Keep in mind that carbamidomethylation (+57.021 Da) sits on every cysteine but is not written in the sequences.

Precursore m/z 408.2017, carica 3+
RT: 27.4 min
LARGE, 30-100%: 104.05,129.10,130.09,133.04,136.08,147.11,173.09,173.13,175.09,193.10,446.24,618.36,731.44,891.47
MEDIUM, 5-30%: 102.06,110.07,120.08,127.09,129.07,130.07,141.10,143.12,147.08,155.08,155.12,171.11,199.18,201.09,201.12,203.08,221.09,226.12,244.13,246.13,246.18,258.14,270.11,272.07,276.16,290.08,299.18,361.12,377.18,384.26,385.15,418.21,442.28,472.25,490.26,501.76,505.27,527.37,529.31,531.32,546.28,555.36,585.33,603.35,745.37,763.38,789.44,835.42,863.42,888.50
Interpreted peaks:
m/z 147.11: y1
m/z 175.09: y3^2+
m/z 505.27: y4
m/z 618.36: y5
m/z 731.44: y6
m/z 891.47: y7
m/z 446.24: y7^2+
m/z 546.28: y9^2+
m/z 203.08: b2
m/z 129.10: y1-H2O
m/z 130.09: y1-NH3
m/z 244.13: y2-H2O
m/z 501.76: y8-H2O^2+
m/z 361.12: AEC internal
m/z 472.25: IRSD internal
m/z 102.06: E immonium
m/z 104.05: M immonium
m/z 133.04: C(cam) immonium
Sequence: MAECLIRSDK
Posterior probability: 0.99
Mods: only the fixed ones
Mass error: -1.1 ppm
Intensity explained: 47%
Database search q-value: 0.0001
Residues the ladder does not order: S8-D9

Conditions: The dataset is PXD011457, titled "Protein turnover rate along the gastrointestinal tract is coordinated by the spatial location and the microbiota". Taxonomy: Mus musculus. Experimental condition: fraction: SAX fraction pH 11. The protein sample was treated with trypsin for digestion. Fragmentation method: HCD.